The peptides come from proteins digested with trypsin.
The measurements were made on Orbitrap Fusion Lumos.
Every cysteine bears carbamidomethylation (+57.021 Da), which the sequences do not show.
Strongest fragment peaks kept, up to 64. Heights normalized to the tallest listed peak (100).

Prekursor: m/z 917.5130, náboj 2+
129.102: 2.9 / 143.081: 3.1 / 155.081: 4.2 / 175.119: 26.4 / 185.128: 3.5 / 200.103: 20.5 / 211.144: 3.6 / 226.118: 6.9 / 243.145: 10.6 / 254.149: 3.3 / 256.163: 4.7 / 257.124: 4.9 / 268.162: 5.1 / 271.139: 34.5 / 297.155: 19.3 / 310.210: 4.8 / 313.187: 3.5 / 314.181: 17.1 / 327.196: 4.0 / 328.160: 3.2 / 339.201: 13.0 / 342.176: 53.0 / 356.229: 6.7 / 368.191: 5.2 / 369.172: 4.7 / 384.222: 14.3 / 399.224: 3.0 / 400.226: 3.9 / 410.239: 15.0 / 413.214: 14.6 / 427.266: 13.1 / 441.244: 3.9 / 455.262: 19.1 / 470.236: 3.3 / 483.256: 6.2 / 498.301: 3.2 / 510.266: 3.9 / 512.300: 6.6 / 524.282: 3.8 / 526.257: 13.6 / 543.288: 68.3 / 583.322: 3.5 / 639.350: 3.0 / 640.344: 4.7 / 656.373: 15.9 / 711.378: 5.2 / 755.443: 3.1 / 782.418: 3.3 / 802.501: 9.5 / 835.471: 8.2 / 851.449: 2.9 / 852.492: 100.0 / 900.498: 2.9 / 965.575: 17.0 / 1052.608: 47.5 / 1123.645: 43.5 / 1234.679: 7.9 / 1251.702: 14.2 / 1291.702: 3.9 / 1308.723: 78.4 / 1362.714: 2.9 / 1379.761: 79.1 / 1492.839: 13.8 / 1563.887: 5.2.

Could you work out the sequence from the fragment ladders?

For the precursor at m/z 917.5130 in charge state 2+, the neutral mass is 1833.011 Da.

y ladder, read from the C-terminal end, beginning with water plus a proton (19.018):
y1 175.119: +156.101 = R
y? 543.288: +368.169 = an unresolved gap
y? 656.373: +113.085 = L/I
y? 755.443: +99.070 = V
y? 852.492: +97.049 = P
y? 965.575: +113.083 = L/I
y? 1052.608: +87.033 = S
y? 1123.645: +71.037 = A
y? 1251.702: +128.057 = Q
y? 1308.723: +57.021 = G
y? 1379.761: +71.038 = A
y? 1492.839: +113.078 = L/I
y? 1563.887: +71.048 = A
Last y -> MH+ (whole peptide): 270.13 = a gap, perhaps N + R

b series read N-terminus first; origin at a proton (1.007):
b2 143.081: +142.074 = tentatively A + A
b3 200.103: +57.022 = G
b4 271.139: +71.036 = A
b5 342.176: +71.037 = A
b6 455.262: +113.086 = L/I
b? 583.322: +128.060 = a gap, perhaps Q, or A + G
b? 711.378: +128.056 = Q
b? 782.418: +71.040 = A

These singly charged ions give only part of the sequence: {142.074}GAALAGQASLPVL{368.169}R. I and L are not distinguished.

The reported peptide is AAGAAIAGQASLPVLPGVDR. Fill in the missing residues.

Gap 142.074 -> AA (142.074)
Gap 368.169 -> PGVD (368.170)
Its calculated mass is 1833.011 Da, and the precursor gives 1833.011.

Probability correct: 99%
Ions assigned: 852.49 is y8, 1379.76 is y14, 1308.72 is y13, 543.29 is y5, 342.18 is b5, 1052.61 is y10, 1123.65 is y11, 271.14 is b4, 175.12 is y1, 200.10 is b3, 455.26 is b6, 314.18 is a5, 965.58 is y9, 656.37 is y6, 1251.70 is y12, 1492.84 is y15, 526.26 is y5-NH3, 427.27 is a6, 243.15 is a4, 835.47 is y8-NH3, 1234.68 is y12-NH3, 1563.89 is y16, 711.38 is b9, 257.12 is AGQ internal, 310.21 is LPV internal, 256.16 is AAI internal, 155.08 is PG internal, 1291.70 is y13-NH3, 211.14 is LP internal, 313.19 is GAAI internal, 185.13 is AI internal, 583.32 is b8, 254.15 is PGV internal, 782.42 is b10, 328.16 is AGQA internal, 755.44 is y7, 143.08 is b2, 639.35 is y6-NH3